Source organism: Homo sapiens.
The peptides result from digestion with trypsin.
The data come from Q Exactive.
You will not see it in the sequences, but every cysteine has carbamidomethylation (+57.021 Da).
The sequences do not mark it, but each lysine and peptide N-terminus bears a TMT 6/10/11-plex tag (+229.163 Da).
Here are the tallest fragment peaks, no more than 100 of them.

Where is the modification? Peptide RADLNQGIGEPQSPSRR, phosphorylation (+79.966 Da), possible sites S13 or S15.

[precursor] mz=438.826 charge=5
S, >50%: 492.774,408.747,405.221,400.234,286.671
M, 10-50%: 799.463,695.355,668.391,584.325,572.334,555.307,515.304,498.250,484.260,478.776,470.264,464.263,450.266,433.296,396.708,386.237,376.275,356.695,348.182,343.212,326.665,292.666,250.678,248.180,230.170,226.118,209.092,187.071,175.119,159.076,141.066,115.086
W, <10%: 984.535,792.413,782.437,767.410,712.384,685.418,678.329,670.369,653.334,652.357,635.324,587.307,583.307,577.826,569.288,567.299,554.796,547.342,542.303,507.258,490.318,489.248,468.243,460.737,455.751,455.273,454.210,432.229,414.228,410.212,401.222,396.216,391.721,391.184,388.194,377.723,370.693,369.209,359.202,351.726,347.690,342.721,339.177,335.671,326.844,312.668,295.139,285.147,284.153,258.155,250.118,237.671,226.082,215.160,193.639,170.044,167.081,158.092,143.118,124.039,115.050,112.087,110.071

The signal assigned to y4^2+ at 258.155 and y4 at 515.304 is compatible with S13 and not with S15. Site: S13. Peptide: RADLNQGIGEPQS(ph)PSRR.

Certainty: 98%
Identified fragments:
112.09 imm R-NH3
158.09 y1-NH3
159.08 internal AD-CO
175.12 y1
187.07 internal AD
193.64 b1^2+
226.12 internal PQ
230.17 tag ion
258.16 y4^2+
286.67 b3^2+
292.67 y5-H3PO4^2+
343.21 b4^2+
356.70 y6-H3PO4^2+
391.72 b5-NH3^2+
400.23 b5^2+
401.22 y3-NH3
405.22 y7-H3PO4^2+
454.21 y7^2+
455.75 b6-NH3^2+
464.26 b6^2+
484.26 b7-NH3^2+
492.77 b7^2+
498.25 y9-H3PO4^2+
515.30 y4
554.80 y10-H3PO4^2+
555.31 b3-NH3
572.33 b3
577.83 b9^2+
583.31 y11-H3PO4^2+
584.33 y5-H3PO4
668.39 b4-NH3
685.42 b4
712.38 y6-H3PO4
782.44 b5-NH3
799.46 b5
984.54 b7